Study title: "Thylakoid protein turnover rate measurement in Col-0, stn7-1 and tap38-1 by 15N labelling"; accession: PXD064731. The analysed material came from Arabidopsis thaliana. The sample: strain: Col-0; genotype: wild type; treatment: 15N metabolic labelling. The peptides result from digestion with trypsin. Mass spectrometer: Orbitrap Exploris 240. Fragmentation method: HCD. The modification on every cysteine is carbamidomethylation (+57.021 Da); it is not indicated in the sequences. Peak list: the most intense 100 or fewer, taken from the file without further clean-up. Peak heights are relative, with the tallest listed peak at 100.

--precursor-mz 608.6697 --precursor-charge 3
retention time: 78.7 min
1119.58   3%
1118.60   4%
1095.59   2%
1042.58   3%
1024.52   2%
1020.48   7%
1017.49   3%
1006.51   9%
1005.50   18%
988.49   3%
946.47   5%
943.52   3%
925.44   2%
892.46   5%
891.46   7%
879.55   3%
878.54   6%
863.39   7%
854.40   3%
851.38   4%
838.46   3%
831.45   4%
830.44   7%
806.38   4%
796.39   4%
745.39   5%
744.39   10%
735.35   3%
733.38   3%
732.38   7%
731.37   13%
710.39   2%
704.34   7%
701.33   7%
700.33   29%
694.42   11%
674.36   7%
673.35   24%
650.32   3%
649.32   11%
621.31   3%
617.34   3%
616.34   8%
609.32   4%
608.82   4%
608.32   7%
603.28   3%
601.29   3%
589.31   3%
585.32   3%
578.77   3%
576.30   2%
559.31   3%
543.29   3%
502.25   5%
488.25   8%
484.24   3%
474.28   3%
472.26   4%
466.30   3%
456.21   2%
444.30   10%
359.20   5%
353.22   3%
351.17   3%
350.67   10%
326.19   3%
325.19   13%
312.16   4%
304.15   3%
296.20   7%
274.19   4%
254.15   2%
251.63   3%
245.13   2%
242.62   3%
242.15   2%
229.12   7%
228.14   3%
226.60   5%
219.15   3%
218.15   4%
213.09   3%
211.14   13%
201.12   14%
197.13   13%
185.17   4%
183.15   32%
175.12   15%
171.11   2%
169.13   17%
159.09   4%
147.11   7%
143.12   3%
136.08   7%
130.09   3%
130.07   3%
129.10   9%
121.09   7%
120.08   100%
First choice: PGVVLLDIAFVPDEPSR (confidence 98%)
Modified residues: none | Intensity explained: 33% | Bond coverage: 11 of 16 | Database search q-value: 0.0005 | Measured neutral mass: 1822.987 Da | Termini: one end was not made by the enzyme
Annotation:
mz,ion
120.08,F immonium
121.09,F immonium M+1
175.12,y1
245.13,y2-NH3
254.15,b3
312.16,internal-VPD
350.67,y6++
351.17,y6++ M+1
353.22,b4
359.20,y3
466.30,b5
488.25,y4
603.28,y5
694.42,b7
700.33,y6
701.33,y6 M+1
878.54,b9
879.55,b9 M+1
946.47,y8
1017.49,y9